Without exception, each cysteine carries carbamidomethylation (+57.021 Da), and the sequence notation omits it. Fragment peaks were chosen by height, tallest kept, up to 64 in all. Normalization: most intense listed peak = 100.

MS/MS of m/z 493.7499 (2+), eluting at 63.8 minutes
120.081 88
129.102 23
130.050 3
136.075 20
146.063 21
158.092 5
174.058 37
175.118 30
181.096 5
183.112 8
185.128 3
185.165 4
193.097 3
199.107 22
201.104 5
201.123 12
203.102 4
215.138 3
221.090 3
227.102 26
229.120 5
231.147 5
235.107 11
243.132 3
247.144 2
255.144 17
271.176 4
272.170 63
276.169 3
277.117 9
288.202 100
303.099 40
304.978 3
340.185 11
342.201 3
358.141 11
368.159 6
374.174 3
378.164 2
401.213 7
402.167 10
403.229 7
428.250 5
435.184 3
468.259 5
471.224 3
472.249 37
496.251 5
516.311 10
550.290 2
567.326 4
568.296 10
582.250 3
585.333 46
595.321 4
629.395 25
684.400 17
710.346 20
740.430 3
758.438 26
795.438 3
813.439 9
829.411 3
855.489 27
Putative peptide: (ac)-MEVLAEPR (0.99)
Chemical formula: C42H71N11O14S
Calculated monoisotopic mass: 985.4903 Da
Explained intensity: 38%
Bond coverage: 7 of 7
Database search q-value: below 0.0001
Source protein: E3 ubiquitin-protein ligase RAD18 (Rad18, Q9QXK2)
Position in protein: 1-8
Taxon: Mus musculus
Order taken from the database: none
Marked peaks: 146.063: a1; 158.092: y1-17; 174.058: b1; 175.118: y1; 255.144: y2-17; 272.170: y2; 303.099: b2; 342.201: EVL internal; 374.174: a3; 401.213: y3; 402.167: b3; 472.249: y4; 567.326: y5-18; 585.333: y5; 684.400: y6; 795.438: y7-18; 813.439: y7
Probably mixed in: MPELIDIR (2+, m/z 493.77): 288.202: y2; 358.141: b3; 403.229: y3; 471.224: b4; 516.311: y4; 629.395: y5; 758.438: y6; 855.489: y7

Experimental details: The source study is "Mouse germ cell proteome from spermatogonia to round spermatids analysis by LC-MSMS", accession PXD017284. This sample is of Mus musculus origin. Conditions of this sample: material: male germ cells; fraction: fraction 1. Proteins were proteolysed with trypsin. Note that the data were acquired on Q Exactive HF with HCD fragmentation.